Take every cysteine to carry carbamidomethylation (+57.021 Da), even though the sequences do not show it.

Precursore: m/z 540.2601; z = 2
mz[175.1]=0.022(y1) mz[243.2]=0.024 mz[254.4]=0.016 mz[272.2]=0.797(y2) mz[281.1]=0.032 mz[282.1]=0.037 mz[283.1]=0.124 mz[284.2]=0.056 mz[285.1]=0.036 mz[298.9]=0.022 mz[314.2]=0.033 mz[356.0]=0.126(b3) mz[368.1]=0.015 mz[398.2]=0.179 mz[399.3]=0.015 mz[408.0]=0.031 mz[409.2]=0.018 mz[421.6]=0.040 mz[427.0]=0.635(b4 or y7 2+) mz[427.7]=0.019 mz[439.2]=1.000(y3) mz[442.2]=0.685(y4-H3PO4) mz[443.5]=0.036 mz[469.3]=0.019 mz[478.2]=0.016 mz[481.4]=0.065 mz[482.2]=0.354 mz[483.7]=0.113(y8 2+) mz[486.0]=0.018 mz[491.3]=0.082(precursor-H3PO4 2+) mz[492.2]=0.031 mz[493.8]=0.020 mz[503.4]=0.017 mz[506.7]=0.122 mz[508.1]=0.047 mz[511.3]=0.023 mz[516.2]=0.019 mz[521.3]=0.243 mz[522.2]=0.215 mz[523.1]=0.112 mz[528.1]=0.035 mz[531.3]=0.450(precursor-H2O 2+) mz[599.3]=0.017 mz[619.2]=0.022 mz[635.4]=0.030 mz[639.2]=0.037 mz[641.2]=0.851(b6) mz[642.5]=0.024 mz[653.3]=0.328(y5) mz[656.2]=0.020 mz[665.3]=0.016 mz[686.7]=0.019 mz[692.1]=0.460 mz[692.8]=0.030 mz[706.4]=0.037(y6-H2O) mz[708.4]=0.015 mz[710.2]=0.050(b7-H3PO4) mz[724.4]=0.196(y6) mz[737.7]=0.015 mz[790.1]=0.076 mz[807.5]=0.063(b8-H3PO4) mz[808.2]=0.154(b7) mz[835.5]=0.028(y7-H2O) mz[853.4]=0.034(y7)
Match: [Acetyl]-ALEALTS[Phospho]PR
Reliability: confident
Mods: acetylation on the N-terminus and phosphorylation on S7; Chemical formula: C43H75N12O18P; Monoisotopic mass: 1078.5060 Da; Bond coverage: 7 of 8; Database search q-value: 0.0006; From protein: Zinc finger protein ZAT10 (ZAT10, Q96289); Position in protein: 2-10; Measured neutral mass: 1078.506 Da; Residues the ladder does not order: L5-T6

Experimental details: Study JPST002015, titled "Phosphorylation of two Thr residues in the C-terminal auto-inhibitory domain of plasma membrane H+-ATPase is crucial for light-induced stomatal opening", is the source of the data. Material from Arabidopsis thaliana was analysed. Experimental condition: material: guard cell protoplasts; extract: phosphopeptides (HAMMOC enrichment). The peptides come from proteins digested with trypsin. Tandem mass spectra were obtained on LTQ Orbitrap. Expect fragment mass errors of up to 0.5 m/z.